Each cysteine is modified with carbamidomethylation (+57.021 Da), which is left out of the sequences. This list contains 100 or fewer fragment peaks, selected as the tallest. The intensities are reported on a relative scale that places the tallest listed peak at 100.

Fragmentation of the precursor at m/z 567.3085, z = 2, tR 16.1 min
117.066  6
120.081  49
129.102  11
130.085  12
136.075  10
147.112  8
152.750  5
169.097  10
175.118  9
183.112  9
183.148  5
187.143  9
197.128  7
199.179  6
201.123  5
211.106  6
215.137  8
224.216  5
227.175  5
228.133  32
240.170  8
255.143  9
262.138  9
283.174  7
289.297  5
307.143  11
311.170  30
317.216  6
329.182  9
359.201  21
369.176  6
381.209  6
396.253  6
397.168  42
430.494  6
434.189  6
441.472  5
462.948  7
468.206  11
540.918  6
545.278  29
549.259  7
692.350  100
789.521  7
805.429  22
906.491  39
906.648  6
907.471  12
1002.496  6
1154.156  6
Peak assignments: {"y1 +R": 175.118, "y3 +SP": 359.201, "y4 +W": 545.278, "y5 +F": 692.350, "y6 +I": 805.429, "y7 +T": 906.491, "b2 +LN": 228.133, "b3 +T": 329.182, "y2-NH3": 255.143, "y8-H2O": 1002.496, "b2-NH3": 211.106, "b3-H2O": 311.170, "int TI-CO": 187.143, "int TI-H2O": 197.128, "int TI": 215.137, "imm(F)": 120.081}
Putative IDs:
1) LNTIFWSPR: secure
Chemical formula: C54H80N14O13
Monoisotopic mass: 1132.6029 Da
Precursor mass error: -0.4 ppm
Share of listed intensity explained: 58%
Taxon: Dictyostelium discoideum
Precursor neutral mass: 1132.602 Da
Residues the ladder does not order: L1-N2, S7-P8

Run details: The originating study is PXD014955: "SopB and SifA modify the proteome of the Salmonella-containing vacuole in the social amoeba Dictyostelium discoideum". The study covers Dictyostelium discoideum and Salmonella enterica subsp. enterica serovar Typhimurium str. 14028S. Recorded for this sample: fraction: gel slice 4. Peptides were generated by digestion with trypsin. Recorded with HCD fragmentation (instrument: Q Exactive).